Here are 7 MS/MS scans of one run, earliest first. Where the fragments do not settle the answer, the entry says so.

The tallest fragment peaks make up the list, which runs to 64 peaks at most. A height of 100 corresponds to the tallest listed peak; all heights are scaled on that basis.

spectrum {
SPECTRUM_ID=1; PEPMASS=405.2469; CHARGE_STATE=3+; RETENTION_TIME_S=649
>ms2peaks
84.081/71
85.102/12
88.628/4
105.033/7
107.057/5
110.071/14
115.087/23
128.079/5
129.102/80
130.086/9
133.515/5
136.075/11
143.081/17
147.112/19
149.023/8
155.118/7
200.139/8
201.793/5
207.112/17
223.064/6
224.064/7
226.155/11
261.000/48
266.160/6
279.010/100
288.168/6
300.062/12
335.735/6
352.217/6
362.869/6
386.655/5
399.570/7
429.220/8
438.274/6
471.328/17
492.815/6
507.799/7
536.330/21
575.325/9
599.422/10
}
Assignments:
147.112	y1
471.328	y4
599.422	y5
335.735	y6++
507.799	y10++
200.139	b2
129.102	y1-H2O
130.086	y1-NH3
399.570	precursor-NH3+++
84.081	immonium K-NH3
Possible peptides:
* KAASGEAKPKVK, 0.45
* AASGEAKPKVKK, 0.45
More than one sequence is compatible with the scan.

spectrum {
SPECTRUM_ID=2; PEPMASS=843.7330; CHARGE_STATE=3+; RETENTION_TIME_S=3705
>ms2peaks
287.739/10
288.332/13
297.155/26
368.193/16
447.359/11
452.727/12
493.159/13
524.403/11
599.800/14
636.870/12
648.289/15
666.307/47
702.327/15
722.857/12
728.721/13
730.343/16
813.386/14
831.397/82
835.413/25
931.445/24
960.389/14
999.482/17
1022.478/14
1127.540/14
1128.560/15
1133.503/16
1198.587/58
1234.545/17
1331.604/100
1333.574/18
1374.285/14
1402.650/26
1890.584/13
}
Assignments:
648.289	y6
931.445	y9
1133.503	y11
1234.545	y12
1331.604	y13
666.307	y13++
1402.650	y14
730.343	b8
831.397	b9
999.482	b11
1127.540	b12
1198.587	b13
599.800	b13++
813.386	b9-H2O
297.155	internal PAQ
368.193	internal PAQA
Possible peptides:
* RDAAASASTPAQAPTSDSPVAEDASR, 0.90

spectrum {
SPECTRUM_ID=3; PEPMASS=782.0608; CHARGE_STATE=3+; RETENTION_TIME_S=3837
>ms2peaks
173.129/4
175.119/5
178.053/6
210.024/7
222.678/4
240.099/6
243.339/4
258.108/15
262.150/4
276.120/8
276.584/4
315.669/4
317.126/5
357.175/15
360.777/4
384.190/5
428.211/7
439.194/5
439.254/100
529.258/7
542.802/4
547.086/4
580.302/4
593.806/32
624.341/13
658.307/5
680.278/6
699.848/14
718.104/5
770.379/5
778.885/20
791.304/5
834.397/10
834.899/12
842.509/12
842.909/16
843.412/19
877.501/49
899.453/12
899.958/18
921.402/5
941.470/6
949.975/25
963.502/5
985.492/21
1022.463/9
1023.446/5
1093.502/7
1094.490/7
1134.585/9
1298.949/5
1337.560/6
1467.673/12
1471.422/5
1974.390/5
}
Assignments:
175.119	y1
262.150	y5++
624.341	y6
877.501	y8
439.254	y8++
593.806	y11++
699.848	y13++
778.885	y15++
842.909	y16++
899.453	y17++
949.975	y18++
985.492	y19++
276.120	b3
1467.673	b15
770.379	y15-NH3++
834.397	y16-NH3++
941.470	y18-NH3++
258.108	b3-H2O
357.175	b4-H2O
428.211	b5-H2O
529.258	b6-H2O
384.190	internal QGTP
834.899	y16-NH3++ M+1
843.412	y16++ M+1
899.958	y17++ M+1
Possible peptides:
* SSTVATLQGTPDHGDPRTPGPPR, 0.99

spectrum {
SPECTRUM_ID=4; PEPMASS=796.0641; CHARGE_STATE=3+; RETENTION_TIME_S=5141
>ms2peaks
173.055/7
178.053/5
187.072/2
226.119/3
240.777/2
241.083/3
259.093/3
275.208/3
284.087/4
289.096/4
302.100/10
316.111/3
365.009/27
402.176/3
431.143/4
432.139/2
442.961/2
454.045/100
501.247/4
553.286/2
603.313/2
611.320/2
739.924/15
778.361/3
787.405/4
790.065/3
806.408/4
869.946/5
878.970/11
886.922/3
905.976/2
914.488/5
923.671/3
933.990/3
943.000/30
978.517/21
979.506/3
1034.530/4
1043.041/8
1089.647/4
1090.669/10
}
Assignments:
275.208	y2
739.924	y14++
878.970	y16++
914.488	y17++
943.000	y18++
978.517	y19++
1043.041	y20++
173.055	b2
302.100	b3
431.143	b4
905.976	y17-NH3++
933.990	y18-H2O++
1034.530	y20-NH3++
284.087	b3-H2O
316.111	internal GEE
Possible peptides:
* DGEEAGAYDGPRTADGIVSHLKK, 0.90

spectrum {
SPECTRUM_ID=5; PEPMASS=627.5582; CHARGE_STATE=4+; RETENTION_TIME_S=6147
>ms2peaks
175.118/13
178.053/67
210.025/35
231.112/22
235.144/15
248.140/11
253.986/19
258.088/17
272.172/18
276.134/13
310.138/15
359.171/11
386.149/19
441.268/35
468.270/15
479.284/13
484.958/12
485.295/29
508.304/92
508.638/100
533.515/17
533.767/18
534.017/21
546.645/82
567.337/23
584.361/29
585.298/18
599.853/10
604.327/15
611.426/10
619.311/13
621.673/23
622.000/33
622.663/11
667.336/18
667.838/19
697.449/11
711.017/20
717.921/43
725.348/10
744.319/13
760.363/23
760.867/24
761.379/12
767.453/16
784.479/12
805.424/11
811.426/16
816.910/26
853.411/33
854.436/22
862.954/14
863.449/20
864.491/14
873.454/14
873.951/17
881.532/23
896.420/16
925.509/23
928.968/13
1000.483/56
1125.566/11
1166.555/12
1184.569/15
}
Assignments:
310.138	y2
585.298	y4
1125.566	y9
667.336	y11++
760.363	y13++
816.910	y14++
873.454	y15++
711.017	y18+++
533.515	y18++++
276.134	b2
928.968	y16-NH3++
359.171	b3-H2O
744.319	b6-H2O
248.140	a2
533.767	y18++++ M+1
534.017	y18++++ M+2
667.838	y11++ M+1
760.867	y13++ M+1
873.951	y15++ M+1
Possible peptides:
* QFTPC[Carbamidomethyl]QLLADHANSPNKKFYQ, 0.90

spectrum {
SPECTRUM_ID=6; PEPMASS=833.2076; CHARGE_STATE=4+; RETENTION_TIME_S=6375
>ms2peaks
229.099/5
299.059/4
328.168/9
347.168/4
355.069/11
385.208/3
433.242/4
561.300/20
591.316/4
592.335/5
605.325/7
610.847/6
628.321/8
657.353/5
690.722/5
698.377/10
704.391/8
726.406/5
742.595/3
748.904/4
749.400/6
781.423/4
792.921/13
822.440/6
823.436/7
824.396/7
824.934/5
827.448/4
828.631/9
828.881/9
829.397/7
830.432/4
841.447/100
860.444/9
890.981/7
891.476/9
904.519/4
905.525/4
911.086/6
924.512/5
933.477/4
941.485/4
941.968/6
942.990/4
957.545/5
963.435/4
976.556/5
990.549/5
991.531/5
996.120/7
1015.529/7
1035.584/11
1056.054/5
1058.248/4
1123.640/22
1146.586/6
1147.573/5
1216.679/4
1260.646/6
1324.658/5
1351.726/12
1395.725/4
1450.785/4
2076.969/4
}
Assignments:
433.242	y4
591.316	y6
860.444	y9
1260.646	y13
792.921	y17++
841.447	y18++
561.300	y18+++
890.981	y19++
1123.640	b11
610.847	b12++
1351.726	b13
1450.785	b14
1035.584	b21++
229.099	internal PM
328.168	internal VPM
891.476	y19++ M+1
Possible peptides:
* AAILETAPKEVPMVVVPPVGAKGNTPATGTTQGK, 0.90

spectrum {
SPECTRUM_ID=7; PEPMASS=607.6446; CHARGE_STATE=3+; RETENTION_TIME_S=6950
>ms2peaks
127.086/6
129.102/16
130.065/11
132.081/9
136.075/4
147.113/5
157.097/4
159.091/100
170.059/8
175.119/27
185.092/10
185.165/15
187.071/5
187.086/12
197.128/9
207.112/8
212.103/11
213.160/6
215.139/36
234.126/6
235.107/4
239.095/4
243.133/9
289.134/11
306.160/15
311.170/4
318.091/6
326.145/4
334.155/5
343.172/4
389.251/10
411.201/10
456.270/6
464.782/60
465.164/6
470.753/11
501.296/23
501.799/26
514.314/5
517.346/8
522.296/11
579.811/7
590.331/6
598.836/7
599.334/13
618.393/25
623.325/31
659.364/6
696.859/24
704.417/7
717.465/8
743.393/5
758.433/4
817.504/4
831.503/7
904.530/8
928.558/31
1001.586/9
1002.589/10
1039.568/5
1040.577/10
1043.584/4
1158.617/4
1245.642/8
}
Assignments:
175.119	y1
389.251	y3
517.346	y4
618.393	y5
717.465	y6
831.503	y7
928.558	y8
464.782	y8++
1043.584	y9
522.296	y9++
1158.617	y10
579.811	y10++
1245.642	y11
623.325	y11++
696.859	y12++
243.133	b2
456.270	y8-NH3++
411.201	b3-H2O
215.139	a2
207.112	internal FS-CO
212.103	internal PN
235.107	internal FS
306.160	internal WF-CO
311.170	internal PNV
318.091	internal SDD
334.155	internal WF
465.164	internal FSDD
159.091	immonium W
Possible peptides:
* ELWFSDDPNVTKTLR, 0.99

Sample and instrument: Organisms in this study: Homo sapiens and Mus musculus. Enzyme used for proteolysis: trypsin. Source instrument: Q Exactive.